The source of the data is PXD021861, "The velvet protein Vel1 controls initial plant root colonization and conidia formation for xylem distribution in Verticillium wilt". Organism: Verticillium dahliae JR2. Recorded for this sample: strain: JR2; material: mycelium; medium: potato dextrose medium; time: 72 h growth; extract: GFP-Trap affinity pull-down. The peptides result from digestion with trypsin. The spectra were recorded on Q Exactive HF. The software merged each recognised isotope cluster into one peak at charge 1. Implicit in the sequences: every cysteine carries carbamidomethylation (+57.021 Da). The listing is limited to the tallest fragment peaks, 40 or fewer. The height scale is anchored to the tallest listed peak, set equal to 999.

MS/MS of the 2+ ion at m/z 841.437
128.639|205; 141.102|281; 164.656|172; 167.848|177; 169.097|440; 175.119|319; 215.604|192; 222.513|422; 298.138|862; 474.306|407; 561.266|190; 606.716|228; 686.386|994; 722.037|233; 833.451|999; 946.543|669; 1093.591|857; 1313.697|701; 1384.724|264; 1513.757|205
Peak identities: y1 +R at 175.119; y4 +LSV at 474.306; y6 +PD at 686.386; y7 +F at 833.451; y8 +L at 946.543; y9 +F at 1093.591; y11 +GY at 1313.697; y12 +A at 1384.724; y13 +E at 1513.757; b2 +PA at 169.097; b3 +E at 298.138; a2 at 141.102
Hits:
#1 PAEAGYFLFPDLSVR (99%)
Modifications: none
Explained intensity: 79%
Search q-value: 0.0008
Residues the ladder does not order: P1-A2, G5-Y6, P10-D11, L12-V14